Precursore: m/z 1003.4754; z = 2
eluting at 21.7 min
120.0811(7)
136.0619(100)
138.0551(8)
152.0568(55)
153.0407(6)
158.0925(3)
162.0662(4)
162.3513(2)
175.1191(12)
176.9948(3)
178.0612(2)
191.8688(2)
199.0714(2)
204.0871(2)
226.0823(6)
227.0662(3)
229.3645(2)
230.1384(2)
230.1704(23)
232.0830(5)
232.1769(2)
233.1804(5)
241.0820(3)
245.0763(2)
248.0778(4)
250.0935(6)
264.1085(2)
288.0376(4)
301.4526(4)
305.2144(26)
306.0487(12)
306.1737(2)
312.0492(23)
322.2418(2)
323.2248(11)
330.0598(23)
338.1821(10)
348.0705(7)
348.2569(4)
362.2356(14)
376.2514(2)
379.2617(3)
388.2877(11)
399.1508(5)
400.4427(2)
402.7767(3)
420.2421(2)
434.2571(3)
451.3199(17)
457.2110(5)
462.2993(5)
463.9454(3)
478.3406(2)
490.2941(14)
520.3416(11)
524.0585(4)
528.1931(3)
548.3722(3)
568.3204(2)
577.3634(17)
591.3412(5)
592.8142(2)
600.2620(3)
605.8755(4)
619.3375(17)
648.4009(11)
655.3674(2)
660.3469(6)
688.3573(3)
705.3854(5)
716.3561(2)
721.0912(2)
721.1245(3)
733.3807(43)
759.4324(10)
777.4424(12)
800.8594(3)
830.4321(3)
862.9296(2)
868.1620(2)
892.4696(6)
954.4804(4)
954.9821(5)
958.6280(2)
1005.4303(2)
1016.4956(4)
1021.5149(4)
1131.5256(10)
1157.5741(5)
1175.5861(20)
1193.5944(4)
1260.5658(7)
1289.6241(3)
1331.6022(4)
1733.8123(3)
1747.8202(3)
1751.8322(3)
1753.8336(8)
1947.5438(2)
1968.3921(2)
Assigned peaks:
- y1 +K(tmtpro), 451.3199
- b1 +(tmtpro)-G, 362.2356
- b2 +Q, 490.2941
- b3 +E, 619.3375
- b4 +N, 733.3807
- b5 +P, 830.4321
- b7 +GE, 1016.4956
- b8 +D, 1131.5256
- b9 +E, 1260.5658
- b10 +A, 1331.6022
- y2-H3PO4, 520.3416
- y3-H3PO4, 577.3634
- y4-H3PO4, 648.4009
- y5-H3PO4, 777.4424
- y6-H3PO4, 892.4696
- y7-H3PO4, 1021.5149
- y9-H3PO4, 1175.5861
- y10-H3PO4, 1289.6241
- b4-NH3, 716.3561
- a2, 462.2993
- a3, 591.3412
- a4, 705.3854
- precursor-H3PO4^2+, 954.4804
- PGED internal, 399.1508
- PGEDE internal, 528.1931
- tag ion, 305.2144
- precursor-H3PO4^2+ 13C, 954.9821
Candidate peptides:
- (tmtpro)-GQENPGEDEAGS(ph)K(tmtpro): 99%
Mods: a TMTpro tag on the N-terminus, phosphorylation on S12 and a TMTpro tag on K13
Matched intensity: 36%
From protein: Probable ATP-dependent RNA helicase DDX27 (Ddx27, Q921N6)
Protein positions: 122-134
Organism: Mus musculus
Neutral mass: 2004.936 Da

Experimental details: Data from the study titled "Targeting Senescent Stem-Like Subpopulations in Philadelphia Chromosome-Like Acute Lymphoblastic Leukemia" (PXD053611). The sample analysed here came from Mus musculus. Experimental condition: run type: fraction series; material: leukemia cells from xenograft; health: CRLF2-rearranged Ph-like B-cell acute lymphoblastic leukemia; treatment: ruxolitinib in vivo; extract: TiO2 phosphopeptide enrichment; mixed channels: ruxolitinib 0, 3, 7, 28, 56 days in two xenograft models; fraction: 8. Enzymatic digestion was performed using trypsin. Note that the data were acquired on Q Exactive HF with HCD fragmentation.